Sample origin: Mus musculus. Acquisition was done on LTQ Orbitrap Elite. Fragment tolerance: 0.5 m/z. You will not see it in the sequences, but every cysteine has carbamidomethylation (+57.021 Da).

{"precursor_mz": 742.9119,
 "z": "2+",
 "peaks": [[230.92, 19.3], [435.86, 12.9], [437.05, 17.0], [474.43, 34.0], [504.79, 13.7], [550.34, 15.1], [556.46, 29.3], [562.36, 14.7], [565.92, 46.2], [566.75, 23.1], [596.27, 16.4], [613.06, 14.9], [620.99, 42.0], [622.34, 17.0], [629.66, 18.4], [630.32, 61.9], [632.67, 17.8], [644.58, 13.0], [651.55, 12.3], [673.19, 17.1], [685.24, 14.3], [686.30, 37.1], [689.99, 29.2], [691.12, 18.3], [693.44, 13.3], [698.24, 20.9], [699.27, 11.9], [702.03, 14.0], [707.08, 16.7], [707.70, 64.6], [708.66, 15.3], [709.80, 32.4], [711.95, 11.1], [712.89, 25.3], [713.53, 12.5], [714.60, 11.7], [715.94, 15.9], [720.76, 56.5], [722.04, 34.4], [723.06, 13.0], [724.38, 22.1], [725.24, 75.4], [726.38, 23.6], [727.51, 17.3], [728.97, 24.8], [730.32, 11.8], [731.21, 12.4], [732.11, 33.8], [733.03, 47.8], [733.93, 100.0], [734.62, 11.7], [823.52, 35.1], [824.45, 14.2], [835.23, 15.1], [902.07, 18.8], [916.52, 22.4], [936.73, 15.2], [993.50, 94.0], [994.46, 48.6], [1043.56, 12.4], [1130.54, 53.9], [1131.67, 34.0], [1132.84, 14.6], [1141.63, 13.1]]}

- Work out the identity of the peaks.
  823.52: y6, 993.50: y8, 1130.54: y9, 565.92: y9^2, 630.32: y10^2, 686.30: y11^2, 474.43: b4-H2O, 644.58: b6-H2O, 936.73: b8 or y7, 733.93: precursor-H2O^2, 824.45: y6 isotope, 994.46: y8 isotope, 1131.67: y9 isotope

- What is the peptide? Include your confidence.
  ILKHGINCFINR
How sure: confident, 99%
Other contenders: none

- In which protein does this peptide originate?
  T-complex protein 1 subunit beta (Cct2, P80314), residues 282 to 293.